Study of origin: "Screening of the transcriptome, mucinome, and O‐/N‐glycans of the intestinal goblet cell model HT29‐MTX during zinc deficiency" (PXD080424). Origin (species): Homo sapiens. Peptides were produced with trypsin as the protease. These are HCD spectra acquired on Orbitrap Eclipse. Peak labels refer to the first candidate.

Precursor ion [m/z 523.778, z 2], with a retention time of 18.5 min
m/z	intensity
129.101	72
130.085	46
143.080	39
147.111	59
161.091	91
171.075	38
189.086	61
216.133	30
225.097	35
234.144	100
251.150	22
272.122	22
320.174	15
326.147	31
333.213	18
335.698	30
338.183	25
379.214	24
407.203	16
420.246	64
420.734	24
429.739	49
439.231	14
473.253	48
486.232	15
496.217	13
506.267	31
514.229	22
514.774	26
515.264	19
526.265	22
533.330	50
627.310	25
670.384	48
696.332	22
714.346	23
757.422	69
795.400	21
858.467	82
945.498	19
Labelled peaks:
147.111	y1 +K
234.144	y2 +S
333.213	y3 +V
420.246	y4 +S
533.330	y5 +L
670.384	y6 +H
335.698	y6^2
757.422	y7 +S
379.214	y7^2
858.467	y8 +T
429.739	y8^2
945.498	y9 +S
473.253	y9^2
189.086	b2 +TS
514.229	b5 +TSH
627.310	b6 +L
714.346	b7 +S
407.203	b8^2 +V
129.101	y1-18
130.085	y1-17
216.133	y2-18
420.734	y8-18^2
171.075	b2-18
272.122	b3-18
496.217	b5-18
696.332	b7-18
795.400	b8-18
161.091	a2
486.232	a5
514.774	prec-18^2
515.264	prec-17^2
225.097	internal SH
251.150	internal HL
320.174	internal SHL-18
326.147	internal TSH
338.183	internal SHL
439.231	internal TSHL
Peptide: TSTSHLSVSK
Confidence: near certain
Elemental formula: C43H75N13O17; Matched intensity: 94%; Cleavages seen: 9 of 9; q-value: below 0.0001; Taxon: Homo sapiens; Observed mass: 1045.541 Da; Order not shown by the fragments: none